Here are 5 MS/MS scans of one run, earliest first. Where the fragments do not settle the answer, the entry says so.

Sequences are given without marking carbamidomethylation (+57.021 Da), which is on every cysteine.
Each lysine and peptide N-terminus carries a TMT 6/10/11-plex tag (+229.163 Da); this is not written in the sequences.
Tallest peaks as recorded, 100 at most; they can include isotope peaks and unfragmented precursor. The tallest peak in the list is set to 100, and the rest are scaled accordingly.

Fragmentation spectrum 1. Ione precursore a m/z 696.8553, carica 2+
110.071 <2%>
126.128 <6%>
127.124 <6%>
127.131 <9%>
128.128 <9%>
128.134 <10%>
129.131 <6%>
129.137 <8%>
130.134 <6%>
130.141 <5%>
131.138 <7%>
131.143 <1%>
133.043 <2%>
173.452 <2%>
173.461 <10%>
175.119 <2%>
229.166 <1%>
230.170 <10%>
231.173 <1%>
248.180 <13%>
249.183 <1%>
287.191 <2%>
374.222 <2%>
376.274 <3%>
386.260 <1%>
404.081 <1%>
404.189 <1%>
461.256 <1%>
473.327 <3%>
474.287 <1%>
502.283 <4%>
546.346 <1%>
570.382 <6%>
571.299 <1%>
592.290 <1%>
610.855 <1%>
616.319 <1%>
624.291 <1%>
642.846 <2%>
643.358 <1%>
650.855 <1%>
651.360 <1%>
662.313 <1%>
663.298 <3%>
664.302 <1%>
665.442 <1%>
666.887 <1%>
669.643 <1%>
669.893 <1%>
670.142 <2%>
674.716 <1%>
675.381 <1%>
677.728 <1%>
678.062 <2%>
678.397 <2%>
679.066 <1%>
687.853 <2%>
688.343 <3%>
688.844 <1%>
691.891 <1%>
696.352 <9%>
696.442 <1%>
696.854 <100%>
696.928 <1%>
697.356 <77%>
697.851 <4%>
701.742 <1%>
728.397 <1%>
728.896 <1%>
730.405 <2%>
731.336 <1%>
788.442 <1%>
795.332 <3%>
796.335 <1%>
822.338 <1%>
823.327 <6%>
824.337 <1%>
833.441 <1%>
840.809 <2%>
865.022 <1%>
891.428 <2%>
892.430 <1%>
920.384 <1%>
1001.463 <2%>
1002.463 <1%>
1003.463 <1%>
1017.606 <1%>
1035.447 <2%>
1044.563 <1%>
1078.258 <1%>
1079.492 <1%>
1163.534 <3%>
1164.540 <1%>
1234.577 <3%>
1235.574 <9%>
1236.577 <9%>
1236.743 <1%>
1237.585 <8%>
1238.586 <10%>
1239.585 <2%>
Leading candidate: GSQ[+0.9840]CCPPK
Estimated confidence: fairly confident
Matched intensity: 68%
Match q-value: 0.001
Organism: Homo sapiens
Matched peaks: 696.854 is precursor^2+ | 697.356 is precursor^2+ iso1 | 230.170 is whole tag | 128.134 is reporter ion | 127.131 is reporter ion | 128.128 is reporter ion | 129.137 is reporter ion | 131.138 is reporter ion | 129.131 is reporter ion | 126.128 is reporter ion | 127.124 is reporter ion | 570.382 is y3 | 823.327 is b5 | 130.134 is reporter ion | 130.141 is reporter ion | 697.851 is precursor^2+ iso2 | 795.332 is a5 | 688.343 is precursor-NH3^2+ | 376.274 is y1 | 473.327 is y2 | 663.298 is b4 | 687.853 is precursor-H2O^2+ | 287.191 is b1 | 133.043 is immonium C(cam) | 374.222 is b2 | 730.405 is y4 | 796.335 is a5 iso1 | 824.337 is b5 iso1 | 664.302 is b4 iso1 | 920.384 is b6 | 688.844 is precursor-NH3^2+ iso1 | 231.173 is whole tag iso1 | 131.143 is reporter ion

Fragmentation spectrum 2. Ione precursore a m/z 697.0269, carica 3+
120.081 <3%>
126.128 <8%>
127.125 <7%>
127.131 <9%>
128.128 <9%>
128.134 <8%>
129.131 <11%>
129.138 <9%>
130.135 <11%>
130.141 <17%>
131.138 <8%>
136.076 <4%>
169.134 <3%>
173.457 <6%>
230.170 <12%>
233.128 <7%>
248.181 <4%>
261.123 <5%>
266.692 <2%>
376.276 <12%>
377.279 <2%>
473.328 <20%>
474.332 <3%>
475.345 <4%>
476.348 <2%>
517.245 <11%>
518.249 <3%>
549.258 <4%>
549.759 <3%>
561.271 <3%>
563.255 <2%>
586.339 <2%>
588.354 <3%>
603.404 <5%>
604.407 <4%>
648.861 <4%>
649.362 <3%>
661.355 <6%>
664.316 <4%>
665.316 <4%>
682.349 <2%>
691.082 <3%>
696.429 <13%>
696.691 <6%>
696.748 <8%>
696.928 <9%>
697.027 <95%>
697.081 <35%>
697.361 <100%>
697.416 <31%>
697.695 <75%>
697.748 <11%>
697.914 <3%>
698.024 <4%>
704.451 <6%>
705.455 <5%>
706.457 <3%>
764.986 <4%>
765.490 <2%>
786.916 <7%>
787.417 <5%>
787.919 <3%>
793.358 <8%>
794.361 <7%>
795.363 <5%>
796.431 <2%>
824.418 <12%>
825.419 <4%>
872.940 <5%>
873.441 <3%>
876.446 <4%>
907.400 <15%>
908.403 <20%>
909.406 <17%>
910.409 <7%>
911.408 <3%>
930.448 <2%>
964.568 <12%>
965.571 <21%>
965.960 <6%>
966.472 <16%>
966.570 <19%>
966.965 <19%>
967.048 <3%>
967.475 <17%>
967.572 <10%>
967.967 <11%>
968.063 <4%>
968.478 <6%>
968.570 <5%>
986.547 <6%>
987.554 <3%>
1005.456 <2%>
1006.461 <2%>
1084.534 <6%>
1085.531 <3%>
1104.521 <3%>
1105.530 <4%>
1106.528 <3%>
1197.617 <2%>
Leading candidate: none found

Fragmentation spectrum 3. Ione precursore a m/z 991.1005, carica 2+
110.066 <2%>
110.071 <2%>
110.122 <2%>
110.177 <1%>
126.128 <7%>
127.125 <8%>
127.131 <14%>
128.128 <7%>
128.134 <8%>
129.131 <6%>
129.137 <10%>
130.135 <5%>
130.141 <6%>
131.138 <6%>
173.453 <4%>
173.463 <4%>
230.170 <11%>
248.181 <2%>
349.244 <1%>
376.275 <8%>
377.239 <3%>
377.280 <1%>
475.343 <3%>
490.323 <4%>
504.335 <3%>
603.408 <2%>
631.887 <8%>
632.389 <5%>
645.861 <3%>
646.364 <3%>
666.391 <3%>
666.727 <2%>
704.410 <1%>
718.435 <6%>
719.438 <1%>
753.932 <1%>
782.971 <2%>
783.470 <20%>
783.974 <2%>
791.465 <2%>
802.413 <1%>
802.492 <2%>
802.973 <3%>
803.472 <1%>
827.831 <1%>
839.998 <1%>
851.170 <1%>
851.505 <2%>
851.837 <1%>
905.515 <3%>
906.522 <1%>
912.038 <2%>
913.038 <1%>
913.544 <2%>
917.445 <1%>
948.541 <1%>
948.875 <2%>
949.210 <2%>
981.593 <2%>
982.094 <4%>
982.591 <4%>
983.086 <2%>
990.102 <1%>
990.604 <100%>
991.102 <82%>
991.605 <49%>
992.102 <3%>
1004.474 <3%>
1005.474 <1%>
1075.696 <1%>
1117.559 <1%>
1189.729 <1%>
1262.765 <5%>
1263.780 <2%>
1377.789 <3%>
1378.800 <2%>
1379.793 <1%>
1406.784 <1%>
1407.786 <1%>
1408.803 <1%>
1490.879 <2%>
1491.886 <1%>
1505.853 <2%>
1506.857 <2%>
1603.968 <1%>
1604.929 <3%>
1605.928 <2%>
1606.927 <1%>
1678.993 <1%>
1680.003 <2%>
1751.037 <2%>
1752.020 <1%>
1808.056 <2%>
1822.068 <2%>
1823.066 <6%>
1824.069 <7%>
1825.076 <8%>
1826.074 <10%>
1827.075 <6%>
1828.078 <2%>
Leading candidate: FLIDKNGCVVK as its M+1 isotope
Estimated confidence: confident
Matched intensity: 75%
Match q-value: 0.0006
Organism: Homo sapiens
Matched peaks: 990.604 is precursor^2+ | 991.102 is precursor^2+ iso1 | 991.605 is precursor^2+ iso2 | 127.131 is reporter ion | 230.170 is whole tag | 129.137 is reporter ion | 376.275 is y1 | 127.125 is reporter ion | 631.887 is y7^2+ | 128.134 is reporter ion | 126.128 is reporter ion | 128.128 is reporter ion | 129.131 is reporter ion | 718.435 is b4 | 131.138 is reporter ion | 130.141 is reporter ion | 632.389 is y7^2+ iso1 | 1262.765 is y7 | 130.135 is reporter ion | 490.323 is b2 | 982.094 is precursor-NH3^2+ | 982.591 is precursor-NH3^2+ iso1 | 1604.929 is b10 | 377.239 is b1 | 992.102 is precursor^2+ iso3 | 475.343 is y2 | 905.515 is y6 | 1377.789 is y8 | 802.973 is b10^2+ | 1605.928 is b10 iso1 | 791.465 is y5 | 603.408 is b3 | 981.593 is precursor-H2O^2+ | 1378.800 is a8 | 1505.853 is b9 | 1506.857 is b9 iso1 | 1490.879 is y9 | 983.086 is precursor-NH3^2+ iso2 | 802.492 is y10^2+ | 1075.696 is b5 | 1603.968 is y10 | 719.438 is b4 iso1 | 1189.729 is b6 | 1407.786 is b8 iso1 | 803.472 is b10^2+ iso1 | 1406.784 is b8 | 377.280 is y1 iso1 | 1491.886 is y9 iso1 | 349.244 is a1 | 1379.793 is a8 iso1 | 906.522 is y6 iso1 | 1606.927 is b10 iso2

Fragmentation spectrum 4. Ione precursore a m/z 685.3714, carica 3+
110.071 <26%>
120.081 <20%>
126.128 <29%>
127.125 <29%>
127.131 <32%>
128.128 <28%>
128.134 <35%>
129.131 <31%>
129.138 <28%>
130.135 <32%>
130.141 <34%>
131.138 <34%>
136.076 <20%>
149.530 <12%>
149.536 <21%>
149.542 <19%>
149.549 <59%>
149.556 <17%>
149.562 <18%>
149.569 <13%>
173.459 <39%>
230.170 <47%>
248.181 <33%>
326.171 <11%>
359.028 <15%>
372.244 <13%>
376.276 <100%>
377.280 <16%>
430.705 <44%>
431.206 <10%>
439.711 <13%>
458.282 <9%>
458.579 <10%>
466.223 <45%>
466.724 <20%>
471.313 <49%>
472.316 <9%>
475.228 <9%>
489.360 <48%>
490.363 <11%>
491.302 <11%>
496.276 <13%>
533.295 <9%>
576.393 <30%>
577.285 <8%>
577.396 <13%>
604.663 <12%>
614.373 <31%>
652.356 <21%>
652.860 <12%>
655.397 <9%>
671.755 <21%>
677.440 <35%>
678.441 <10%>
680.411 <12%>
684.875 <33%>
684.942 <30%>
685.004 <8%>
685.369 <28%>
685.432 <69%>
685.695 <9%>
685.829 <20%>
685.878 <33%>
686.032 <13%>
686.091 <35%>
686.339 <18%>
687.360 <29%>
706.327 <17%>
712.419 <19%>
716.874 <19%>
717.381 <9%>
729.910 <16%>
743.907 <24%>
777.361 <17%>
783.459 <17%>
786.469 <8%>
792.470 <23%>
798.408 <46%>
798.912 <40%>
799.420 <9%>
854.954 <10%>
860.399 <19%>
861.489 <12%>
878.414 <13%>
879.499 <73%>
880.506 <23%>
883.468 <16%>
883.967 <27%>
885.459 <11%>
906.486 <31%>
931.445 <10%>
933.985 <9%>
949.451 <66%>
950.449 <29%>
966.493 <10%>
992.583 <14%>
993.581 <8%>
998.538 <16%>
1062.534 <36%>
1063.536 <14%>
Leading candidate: M[+15.9949]EAEATALLSDTSLK
Estimated confidence: confident
Matched intensity: 43%
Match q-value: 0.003
Organism: Homo sapiens
Matched peaks: 376.276 is y1 | 879.499 is y6 | 949.451 is b7 | 489.360 is y2 | 230.170 is whole tag | 1062.534 is b8 | 677.440 is y4 | 128.134 is reporter ion | 131.138 is reporter ion | 130.141 is reporter ion | 127.131 is reporter ion | 130.135 is reporter ion | 129.131 is reporter ion | 576.393 is y3 | 950.449 is b7 iso1 | 126.128 is reporter ion | 127.125 is reporter ion | 129.138 is reporter ion | 128.128 is reporter ion | 880.506 is y6 iso1 | 792.470 is y5 | 860.399 is b6-H2O | 777.361 is b5 | 706.327 is b4 | 377.280 is y1 iso1 | 998.538 is b8-CH4SO | 992.583 is y7 | 1063.536 is b8 iso1 | 878.414 is b6 | 577.396 is y3 iso1 | 861.489 is y6-H2O | 490.363 is y2 iso1 | 678.441 is y4 iso1 | 931.445 is b7-H2O | 993.581 is y7 iso1 | 577.285 is b3

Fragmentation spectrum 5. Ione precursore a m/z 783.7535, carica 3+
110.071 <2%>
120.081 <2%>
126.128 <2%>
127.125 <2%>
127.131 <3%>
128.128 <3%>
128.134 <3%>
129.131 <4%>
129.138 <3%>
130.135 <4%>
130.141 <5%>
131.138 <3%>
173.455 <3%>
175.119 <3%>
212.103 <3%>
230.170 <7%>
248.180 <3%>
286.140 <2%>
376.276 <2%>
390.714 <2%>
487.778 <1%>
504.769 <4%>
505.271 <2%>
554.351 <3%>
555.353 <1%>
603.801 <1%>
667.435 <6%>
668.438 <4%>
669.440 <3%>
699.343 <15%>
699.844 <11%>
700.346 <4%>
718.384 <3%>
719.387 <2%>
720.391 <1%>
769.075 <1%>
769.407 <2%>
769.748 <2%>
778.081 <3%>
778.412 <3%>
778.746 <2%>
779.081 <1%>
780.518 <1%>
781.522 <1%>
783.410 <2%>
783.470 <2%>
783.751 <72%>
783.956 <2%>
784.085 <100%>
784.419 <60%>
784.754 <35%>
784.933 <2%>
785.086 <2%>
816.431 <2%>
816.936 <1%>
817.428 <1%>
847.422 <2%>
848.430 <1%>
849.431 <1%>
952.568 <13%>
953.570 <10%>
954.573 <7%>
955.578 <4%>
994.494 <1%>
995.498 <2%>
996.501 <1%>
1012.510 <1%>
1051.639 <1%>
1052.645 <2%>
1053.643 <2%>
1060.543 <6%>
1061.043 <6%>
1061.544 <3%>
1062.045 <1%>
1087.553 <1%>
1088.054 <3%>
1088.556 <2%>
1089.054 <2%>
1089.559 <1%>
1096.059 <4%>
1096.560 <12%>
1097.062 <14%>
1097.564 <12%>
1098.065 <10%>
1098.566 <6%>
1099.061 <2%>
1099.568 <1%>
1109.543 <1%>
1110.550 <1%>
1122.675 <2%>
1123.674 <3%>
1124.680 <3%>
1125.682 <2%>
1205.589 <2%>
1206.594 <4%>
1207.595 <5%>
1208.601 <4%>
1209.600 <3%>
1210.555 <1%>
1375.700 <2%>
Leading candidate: not identified

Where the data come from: The sample was obtained from Homo sapiens. Recorded for this sample: material: sperm from semen; clinical group: normal. Digest: trypsin. Fragment spectra were generated by HCD and measured on Orbitrap Fusion.